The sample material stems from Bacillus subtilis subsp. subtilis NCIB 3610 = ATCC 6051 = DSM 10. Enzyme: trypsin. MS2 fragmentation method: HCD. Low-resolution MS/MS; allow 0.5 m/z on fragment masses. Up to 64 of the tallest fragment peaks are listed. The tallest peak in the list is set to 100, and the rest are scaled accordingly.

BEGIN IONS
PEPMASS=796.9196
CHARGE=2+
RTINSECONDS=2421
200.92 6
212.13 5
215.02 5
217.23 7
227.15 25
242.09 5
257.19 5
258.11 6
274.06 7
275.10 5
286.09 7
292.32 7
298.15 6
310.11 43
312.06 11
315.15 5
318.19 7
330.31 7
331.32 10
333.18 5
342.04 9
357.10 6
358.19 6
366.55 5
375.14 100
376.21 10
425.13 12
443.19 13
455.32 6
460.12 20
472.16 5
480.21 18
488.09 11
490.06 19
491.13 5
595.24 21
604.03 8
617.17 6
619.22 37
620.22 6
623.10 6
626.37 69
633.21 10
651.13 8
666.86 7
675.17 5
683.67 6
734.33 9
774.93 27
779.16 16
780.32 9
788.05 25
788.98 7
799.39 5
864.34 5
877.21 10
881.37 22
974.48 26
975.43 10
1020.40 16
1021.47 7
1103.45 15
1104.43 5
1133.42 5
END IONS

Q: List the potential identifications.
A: LLDTIRFDEDTVR
P(correct): 0.99

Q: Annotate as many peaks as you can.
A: 375.14: y3; 626.37: y10^2; 619.22: y5; 974.48: b8; 788.05: precursor-H2O^2; 227.15: b2; 881.37: y7; 490.06: y4; 1020.40: y8-NH3; 1103.45: b9; 443.19: b4; 425.13: b4-H2O; 975.43: b8 iso1; 376.21: y3 iso1; 734.33: y6; 342.04: b3; 274.06: y2; 1021.47: y8-NH3 iso1; 620.22: y5 iso1; 358.19: y3-NH3; 472.16: y4-H2O; 1133.42: y9-NH3; 491.13: y4 iso1; 257.19: y2-NH3; 864.34: y7-NH3; 1104.43: b9 iso1

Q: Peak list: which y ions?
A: y2, y3, y4, y5, y6, y7 and y10.

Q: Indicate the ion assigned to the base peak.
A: The peak at m/z 375.14 is assigned to y3, which represents the last 3 residues (TVR), charge 1+.